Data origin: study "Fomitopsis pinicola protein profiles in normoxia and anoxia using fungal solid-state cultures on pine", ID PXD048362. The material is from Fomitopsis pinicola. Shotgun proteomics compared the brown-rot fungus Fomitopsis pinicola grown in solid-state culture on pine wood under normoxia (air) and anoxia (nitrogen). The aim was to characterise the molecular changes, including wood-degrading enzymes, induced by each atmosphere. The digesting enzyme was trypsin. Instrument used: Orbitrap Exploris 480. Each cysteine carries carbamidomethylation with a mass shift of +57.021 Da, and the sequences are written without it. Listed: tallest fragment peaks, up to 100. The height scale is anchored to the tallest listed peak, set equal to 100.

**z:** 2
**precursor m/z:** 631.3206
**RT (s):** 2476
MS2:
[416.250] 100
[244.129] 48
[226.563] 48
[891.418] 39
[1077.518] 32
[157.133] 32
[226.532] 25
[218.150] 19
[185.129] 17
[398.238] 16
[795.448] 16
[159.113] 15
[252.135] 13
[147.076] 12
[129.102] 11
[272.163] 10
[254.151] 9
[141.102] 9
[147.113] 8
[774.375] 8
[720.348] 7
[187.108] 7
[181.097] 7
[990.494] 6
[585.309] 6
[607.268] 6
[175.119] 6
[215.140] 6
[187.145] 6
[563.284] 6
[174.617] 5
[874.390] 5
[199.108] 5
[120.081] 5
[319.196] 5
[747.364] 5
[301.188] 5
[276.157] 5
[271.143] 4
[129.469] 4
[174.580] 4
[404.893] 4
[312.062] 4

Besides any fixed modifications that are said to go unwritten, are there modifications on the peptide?
No modification to report.

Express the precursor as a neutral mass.
1260.627 Da, i.e. (m/z − 1.00728) × 2.

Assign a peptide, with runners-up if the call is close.
AISVGNLDDTTR
Estimated confidence: 0.99

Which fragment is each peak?
157.133 a2, 175.119 y1, 185.129 b2, 244.129 internal SVG, 254.151 b3-H2O, 271.143 internal VGN, 272.163 b3, 607.268 y5, 720.348 y6, 874.390 y8-NH3, 891.418 y8, 990.494 y9, 1077.518 y10

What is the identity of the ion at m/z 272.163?
The ion b3 accounts for m/z 272.163: the first 3 residues (AIS), charge 1+.

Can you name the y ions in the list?
y1, y5, y6, y8, y9 and y10.

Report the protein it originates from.
ARM repeat-containing protein (DAEQUDRAFT_761622, A0A165TZQ1, Daedalea quercina), residues 346 to 357; number of other genes with the same peptide: 1.